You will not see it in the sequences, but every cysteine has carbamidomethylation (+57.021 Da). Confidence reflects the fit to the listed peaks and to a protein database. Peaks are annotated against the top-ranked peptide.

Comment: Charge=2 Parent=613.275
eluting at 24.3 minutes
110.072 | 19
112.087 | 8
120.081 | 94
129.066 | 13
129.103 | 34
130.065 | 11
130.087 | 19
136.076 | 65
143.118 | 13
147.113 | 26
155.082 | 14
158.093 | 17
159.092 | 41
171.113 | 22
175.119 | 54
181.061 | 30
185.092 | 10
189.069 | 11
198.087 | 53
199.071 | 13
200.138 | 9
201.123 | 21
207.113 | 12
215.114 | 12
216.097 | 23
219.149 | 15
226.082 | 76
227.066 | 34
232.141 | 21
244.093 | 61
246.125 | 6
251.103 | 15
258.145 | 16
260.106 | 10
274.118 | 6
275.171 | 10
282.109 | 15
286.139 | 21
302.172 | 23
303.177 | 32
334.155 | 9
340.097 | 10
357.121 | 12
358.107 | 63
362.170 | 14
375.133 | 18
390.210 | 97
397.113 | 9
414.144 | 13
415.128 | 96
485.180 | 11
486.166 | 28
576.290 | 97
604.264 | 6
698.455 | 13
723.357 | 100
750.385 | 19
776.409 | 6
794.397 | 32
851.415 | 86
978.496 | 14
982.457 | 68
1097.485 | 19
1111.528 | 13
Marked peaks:
mz,ion
175.12,y1+
232.14,y2+
303.18,y3+
390.21,y4+
576.29,y5+
723.36,y6+
794.40,y7+
851.42,y8+
982.46,y9+
1097.49,y10+
244.09,b2+
375.13,b3+
158.09,y1-NH3+
215.11,y2-NH3+
226.08,b2-H2O+
227.07,b2-NH3+
357.12,b3-H2O+
358.11,b3-NH3+
414.14,b4-H2O+
415.13,b4-NH3+
485.18,b5-H2O+
486.17,b5-NH3+
216.10,a2+
604.26,precursor-H2O++
129.07,internal GA
189.07,internal MG
246.13,internal WS-CO
260.11,internal MGA
274.12,internal WS
334.16,internal FW
112.09,imm. R-NH3
120.08,imm. F
159.09,imm. W
Leading candidate: QDMGAFWSAGR
Probability: 99%
Next best: nothing close
PTMs: none
Intensity explained: 69%
Bonds covered: 10 of 10
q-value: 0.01
Specificity: one end was not made by the enzyme
Order not fixed by the main ion series: none

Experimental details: Proteins were subjected to digestion with trypsin. Spectra were acquired on Q Exactive.